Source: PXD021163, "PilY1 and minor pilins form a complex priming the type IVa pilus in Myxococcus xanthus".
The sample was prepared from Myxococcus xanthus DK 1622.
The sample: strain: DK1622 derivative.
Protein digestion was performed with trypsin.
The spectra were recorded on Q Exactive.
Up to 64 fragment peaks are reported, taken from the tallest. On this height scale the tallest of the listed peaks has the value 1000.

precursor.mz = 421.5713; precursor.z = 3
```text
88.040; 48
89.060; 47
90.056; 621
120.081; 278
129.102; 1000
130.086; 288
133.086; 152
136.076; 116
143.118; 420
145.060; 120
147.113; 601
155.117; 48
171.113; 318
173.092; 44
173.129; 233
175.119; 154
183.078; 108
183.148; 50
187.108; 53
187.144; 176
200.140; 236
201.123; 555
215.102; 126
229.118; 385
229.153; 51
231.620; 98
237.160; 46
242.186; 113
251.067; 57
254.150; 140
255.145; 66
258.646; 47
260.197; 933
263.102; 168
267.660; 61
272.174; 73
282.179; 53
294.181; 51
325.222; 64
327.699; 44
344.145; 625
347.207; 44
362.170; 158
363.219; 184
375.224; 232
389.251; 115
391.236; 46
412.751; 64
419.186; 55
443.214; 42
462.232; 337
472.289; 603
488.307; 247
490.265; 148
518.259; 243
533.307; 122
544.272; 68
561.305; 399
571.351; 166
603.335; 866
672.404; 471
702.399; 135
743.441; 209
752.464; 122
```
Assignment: AKFDVVDLDLK - 99%
Formula: C58H95N13O18
Calculated monoisotopic mass: 1261.6918 Da
Precursor mass error: +0.2 ppm
Share of listed intensity explained: 50%
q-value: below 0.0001
From protein: Large ribosomal subunit protein uL4 (rplD, Q1D774)
Protein positions: 2-12
Protein's organism: Myxococcus xanthus
Order not shown by the fragments: A1-K2
Annotation: 88.040 [imm. D]; 120.081 [imm. F]; 129.102 [y1-H2O]; 130.086 [y1-NH3]; 147.113 [y1]; 200.140 [b2]; 231.620 [b4²⁺]; 242.186 [y2-H2O]; 260.197 [y2]; 344.145 [int DLD]; 347.207 [b3]; 362.170 [int FDV]; 375.224 [y3]; 443.214 [int VDLD]; 462.232 [b4]; 488.307 [y4]; 490.265 [int KFDV]; 533.307 [a5]; 544.272 [b5-NH3]; 561.305 [b5]; 603.335 [y5]; 702.399 [y6]